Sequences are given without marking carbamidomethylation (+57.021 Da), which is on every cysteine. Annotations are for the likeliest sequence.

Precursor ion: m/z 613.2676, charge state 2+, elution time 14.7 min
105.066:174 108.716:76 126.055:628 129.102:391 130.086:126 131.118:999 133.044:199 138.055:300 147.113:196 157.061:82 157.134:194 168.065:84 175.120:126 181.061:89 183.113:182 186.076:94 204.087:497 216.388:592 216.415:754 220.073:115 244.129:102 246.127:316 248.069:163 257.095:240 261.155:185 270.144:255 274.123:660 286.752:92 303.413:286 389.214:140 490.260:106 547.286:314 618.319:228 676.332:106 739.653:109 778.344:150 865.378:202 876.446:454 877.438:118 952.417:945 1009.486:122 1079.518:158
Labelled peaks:
129.102: y1-H2O
130.086: y1-NH3
133.044: C(cam) immonium
147.113: y1
244.129: y2-NH3
246.127: a2
261.155: y2
274.123: b2
389.214: y4
490.260: y5
547.286: y6
618.319: y7
778.344: y8
865.378: y9
952.417: y10
Putative peptide: LCSSCAGTGANK
Match confidence: 99%
Neutral mass: 1224.521 Da
Order not fixed by the main ion series: L1-C2, G9-A10

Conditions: Species listed for the study: Homo sapiens and Mus musculus. Metagenome-informed metaproteomics of stool and mucosa was used to profile host, dietary and microbial proteins together in mice and humans under colonization, diet changes, antibiotic perturbation and inflammation. These runs are mouse stool samples taken at different days of an antibiotic (ampicillin) perturbation. Cleaved with trypsin. Fragmentation: HCD.